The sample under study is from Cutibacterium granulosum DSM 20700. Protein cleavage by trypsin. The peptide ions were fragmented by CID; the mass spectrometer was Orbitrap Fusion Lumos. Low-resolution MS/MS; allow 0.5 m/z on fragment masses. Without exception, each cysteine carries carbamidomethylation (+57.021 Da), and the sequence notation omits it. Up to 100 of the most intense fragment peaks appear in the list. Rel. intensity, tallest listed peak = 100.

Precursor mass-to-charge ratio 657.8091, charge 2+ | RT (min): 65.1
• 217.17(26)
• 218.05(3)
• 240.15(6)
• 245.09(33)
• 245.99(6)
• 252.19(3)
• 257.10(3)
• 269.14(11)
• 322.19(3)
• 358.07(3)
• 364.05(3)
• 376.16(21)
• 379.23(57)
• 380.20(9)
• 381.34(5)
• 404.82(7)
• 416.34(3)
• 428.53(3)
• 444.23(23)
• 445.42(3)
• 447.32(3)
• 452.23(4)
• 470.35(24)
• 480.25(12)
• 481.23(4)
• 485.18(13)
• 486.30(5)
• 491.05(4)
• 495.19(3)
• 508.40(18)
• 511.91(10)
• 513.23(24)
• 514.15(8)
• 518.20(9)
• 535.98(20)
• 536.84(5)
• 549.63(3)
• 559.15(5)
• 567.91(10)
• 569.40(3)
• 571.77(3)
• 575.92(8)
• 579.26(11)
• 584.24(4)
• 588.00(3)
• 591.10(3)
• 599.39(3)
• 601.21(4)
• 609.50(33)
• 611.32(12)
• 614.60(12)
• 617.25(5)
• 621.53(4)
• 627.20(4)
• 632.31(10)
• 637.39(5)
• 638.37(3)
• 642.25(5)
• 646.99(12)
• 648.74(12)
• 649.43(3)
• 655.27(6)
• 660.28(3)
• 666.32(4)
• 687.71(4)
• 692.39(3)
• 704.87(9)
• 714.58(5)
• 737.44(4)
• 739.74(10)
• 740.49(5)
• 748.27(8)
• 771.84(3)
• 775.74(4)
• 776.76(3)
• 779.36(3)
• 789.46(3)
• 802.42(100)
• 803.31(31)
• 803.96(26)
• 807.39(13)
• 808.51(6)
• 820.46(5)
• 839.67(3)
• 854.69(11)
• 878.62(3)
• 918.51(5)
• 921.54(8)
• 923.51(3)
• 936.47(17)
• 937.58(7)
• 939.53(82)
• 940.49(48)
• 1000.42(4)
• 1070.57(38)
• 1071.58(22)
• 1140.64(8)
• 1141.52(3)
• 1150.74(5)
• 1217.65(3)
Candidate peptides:
1. PFMHFFEGFR - 99%
PTMs: none
Elemental formula: C65H83N15O13S
Precursor mass error: +1.6 ppm
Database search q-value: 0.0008
Stretches of unproven order: none
Peaks accounted for:
322.19 → y2
379.23 → y3
508.40 → y4
655.27 → y5
802.42 → y6
939.53 → y7
470.35 → y7^2
1070.57 → y8
535.98 → y8^2
1217.65 → y9
609.50 → y9^2
245.09 → b2
376.16 → b3
513.23 → b4
660.28 → b5
807.39 → b6
936.47 → b7
1140.64 → b9
637.39 → y5-H2O
921.54 → y7-H2O
495.19 → b4-H2O
642.25 → b5-H2O
789.46 → b6-H2O
918.51 → b7-H2O
217.17 → a2
485.18 → a4
632.31 → a5
779.36 → a6
648.74 → p-H2O^2
380.20 → y3 M+1
514.15 → b4 M+1
803.31 → y6 M+1
808.51 → b6 M+1
937.58 → b7 M+1
940.49 → y7 M+1
1071.58 → y8 M+1
1141.52 → b9 M+1